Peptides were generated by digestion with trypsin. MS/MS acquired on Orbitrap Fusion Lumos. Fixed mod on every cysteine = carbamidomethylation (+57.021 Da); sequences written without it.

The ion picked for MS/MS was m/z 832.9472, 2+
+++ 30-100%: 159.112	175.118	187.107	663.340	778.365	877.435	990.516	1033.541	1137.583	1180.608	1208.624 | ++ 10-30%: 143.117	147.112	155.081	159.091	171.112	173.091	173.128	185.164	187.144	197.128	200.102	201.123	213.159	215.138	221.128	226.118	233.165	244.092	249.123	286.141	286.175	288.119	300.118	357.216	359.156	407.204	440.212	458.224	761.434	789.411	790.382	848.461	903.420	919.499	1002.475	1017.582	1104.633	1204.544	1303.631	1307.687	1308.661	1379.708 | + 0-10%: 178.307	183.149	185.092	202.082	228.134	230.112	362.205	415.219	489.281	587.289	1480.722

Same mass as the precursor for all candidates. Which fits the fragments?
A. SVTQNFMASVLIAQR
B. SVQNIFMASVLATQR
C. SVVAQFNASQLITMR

C, i.e. SVVAQFNASQLITMR.

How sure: 99%
Fragment assignments:
159.11,a2
175.12,y1
187.11,b2
286.18,b3
407.20,y3
761.43,y6
848.46,y7
919.50,y8
1033.54,y9
1180.61,y10
1308.66,y11
1379.71,y12